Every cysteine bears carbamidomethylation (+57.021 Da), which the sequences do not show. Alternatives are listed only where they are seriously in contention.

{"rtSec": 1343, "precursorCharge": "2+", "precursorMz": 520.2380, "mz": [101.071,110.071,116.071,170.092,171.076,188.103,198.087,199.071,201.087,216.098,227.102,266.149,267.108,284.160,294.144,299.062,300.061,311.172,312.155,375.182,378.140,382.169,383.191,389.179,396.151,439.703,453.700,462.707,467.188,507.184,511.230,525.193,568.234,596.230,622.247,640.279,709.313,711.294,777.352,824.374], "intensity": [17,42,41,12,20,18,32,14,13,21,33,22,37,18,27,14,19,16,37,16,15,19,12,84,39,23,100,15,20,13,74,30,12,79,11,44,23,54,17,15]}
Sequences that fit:
#1 QSIAEEHEP | 95%
Modifications: none | Formula: C43H66N12O18 | Theoretical neutral mass: 1038.4618 Da | Precursor error: -0.3 ppm | Explained intensity: 71% | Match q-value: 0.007 | Source protein: RRM domain-containing protein (BN1205_025340, B9PHI3) | Location: 134-142 | Species: Toxoplasma gondii
Fragment annotation: 101.07 is a1, 110.07 is Imm-H, 116.07 is y1, 188.10 is a2, 198.09 is b2-H2O, 199.07 is b2-NH3, 201.09 is int(AE), 216.10 is b2, 227.10 is y2-H2O, 267.11 is int(EH), 311.17 is b3-H2O, 312.16 is b3-NH3, 378.14 is int(EEH-H2O), 382.17 is y3, 383.19 is b4-NH3, 389.18 is b7-H2O++, 396.15 is int(EEH), 453.70 is b8-H2O++, 462.71 is b8++, 467.19 is int(AEEH), 511.23 is p-H2O++, 525.19 is int(EEHE), 622.25 is y5-H2O, 711.29 is y6, 777.35 is b7-H2O, 824.37 is y7

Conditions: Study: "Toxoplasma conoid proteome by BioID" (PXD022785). The analysed material came from Toxoplasma gondii RH. The study sought to identify conoid-associated proteins in Toxoplasma gondii tachyzoites by proximity biotinylation (BioID). Three apical bait proteins (SAS6L, RNG2, MORN3) were fused to the biotin ligase BirA*, and streptavidin-enriched proteins were compared with those from the untagged parental line by label-free spectral counting. About 2 billion tachyzoites given 150 µM biotin for 24 h, lysed in RIPA, streptavidin magnetic bead enrichment, on-bead trypsin digestion, C18 desalting; nano-UPLC C18 30-min gradient, Q Exactive DDA top-20 HCD, positive mode. Recorded for this sample: strain: RH Δku80 TATi; material: tachyzoites; treatment: biotin; dose: 150 µM; time: 24 h; medium: ED1 medium in human foreskin fibroblasts; extract: streptavidin pulldown. The digest was prepared with trypsin. Run on Q Exactive.